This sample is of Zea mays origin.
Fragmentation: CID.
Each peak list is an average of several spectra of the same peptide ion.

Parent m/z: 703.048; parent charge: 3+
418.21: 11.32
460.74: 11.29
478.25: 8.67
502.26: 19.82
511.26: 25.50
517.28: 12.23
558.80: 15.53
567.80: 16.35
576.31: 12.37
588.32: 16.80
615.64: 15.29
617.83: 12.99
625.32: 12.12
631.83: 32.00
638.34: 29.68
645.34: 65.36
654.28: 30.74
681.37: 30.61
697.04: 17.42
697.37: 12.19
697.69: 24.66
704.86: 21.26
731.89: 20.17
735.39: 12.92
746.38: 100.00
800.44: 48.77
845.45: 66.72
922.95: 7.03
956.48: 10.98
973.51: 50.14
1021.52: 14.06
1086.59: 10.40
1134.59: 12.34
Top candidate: PSEKPVPNATLQVTGAVGWR (99%)
Modifications: none | Intensity explained: 82% | Residues whose order the peaks leave open: P1-V6, N8-A9, G18-R20
Fragment annotation:
418.21: 11.32 <y3>
460.74: 11.29 <b9++>
478.25: 8.67 <y9-H2O++>
502.26: 19.82 <b10-H2O++>
511.26: 25.50 <b10++>
517.28: 12.23 <y4>
558.80: 15.53 <b11-H2O++>
567.80: 16.35 <b11++>
576.31: 12.37 <unassigned>
588.32: 16.80 <y5>
615.64: 15.29 <unassigned>
617.83: 12.99 <unassigned>
625.32: 12.12 <internal-PNATLQ>
631.83: 32.00 <b12++>
638.34: 29.68 <b6>
645.34: 65.36 <y6>
654.28: 30.74 <unassigned>
681.37: 30.61 <b13++>
697.04: 17.42 <precursor-H2O+++>
697.37: 12.19 <precursor-NH3+++>
697.69: 24.66 <precursor-NH3+++ 13C>
704.86: 21.26 <unassigned>
731.89: 20.17 <b14++>
735.39: 12.92 <b7>
746.38: 100.00 <y7>
800.44: 48.77 <unassigned>
845.45: 66.72 <y8>
922.95: 7.03 <unassigned>
956.48: 10.98 <y9-NH3>
973.51: 50.14 <y9>
1021.52: 14.06 <b10>
1086.59: 10.40 <y10>
1134.59: 12.34 <b11>